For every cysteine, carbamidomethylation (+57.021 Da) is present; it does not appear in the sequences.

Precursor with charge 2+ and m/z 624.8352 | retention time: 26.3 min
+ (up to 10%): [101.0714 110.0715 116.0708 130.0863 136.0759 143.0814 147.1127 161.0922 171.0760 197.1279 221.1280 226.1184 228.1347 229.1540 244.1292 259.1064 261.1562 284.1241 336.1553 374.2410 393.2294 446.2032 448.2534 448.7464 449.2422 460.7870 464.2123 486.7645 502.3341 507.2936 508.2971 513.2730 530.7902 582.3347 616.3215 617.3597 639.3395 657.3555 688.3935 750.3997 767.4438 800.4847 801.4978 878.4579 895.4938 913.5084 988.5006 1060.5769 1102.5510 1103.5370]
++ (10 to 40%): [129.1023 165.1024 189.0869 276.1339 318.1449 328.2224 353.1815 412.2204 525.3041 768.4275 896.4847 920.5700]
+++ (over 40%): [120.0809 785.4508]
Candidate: STFQPAN(deam)KLNK
Reliability: confident, 99%
PTMs: deamidation on N7; Precursor error: +3.9 ppm; Share of listed intensity explained: 71%; Backbone bonds with an ion: 9 of 10; Neutral mass: 1247.656 Da; Residues the ladder does not order: S1-T2
Peaks accounted for:
m/z 147.1127: y1
m/z 261.1562: y2
m/z 374.2410: y3
m/z 502.3341: y4
m/z 617.3597: y5
m/z 688.3935: y6
m/z 785.4508: y7
m/z 393.2294: y7 2+
m/z 913.5084: y8
m/z 1060.5769: y9
m/z 530.7902: y9 2+
m/z 189.0869: b2
m/z 336.1553: b3
m/z 464.2123: b4
m/z 988.5006: b9
m/z 1102.5510: b10
m/z 129.1023: y1-H2O
m/z 130.0863: y1-NH3
m/z 244.1292: y2-NH3
m/z 768.4275: y7-NH3
m/z 896.4847: y8-NH3
m/z 448.7464: y8-NH3 2+
m/z 171.0760: b2-H2O
m/z 318.1449: b3-H2O
m/z 446.2032: b4-H2O
m/z 161.0922: a2
m/z 616.3215: prec-NH3 2+
m/z 226.1184: internal-QP
m/z 228.1347: internal-LN
m/z 276.1339: internal-FQ
m/z 284.1241: internal-PAN(deam)
m/z 412.2204: internal-PAN(deam)K
m/z 525.3041: internal-PAN(deam)KL
m/z 101.0714: imm. Q
m/z 120.0809: imm. F

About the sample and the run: Sample origin: Homo sapiens. The sample: strain: SUP-B15; material: cells; extract: HLA class I bound peptides (immunoprecipitation); method: Q Exactive. Tandem mass spectra were obtained by HCD.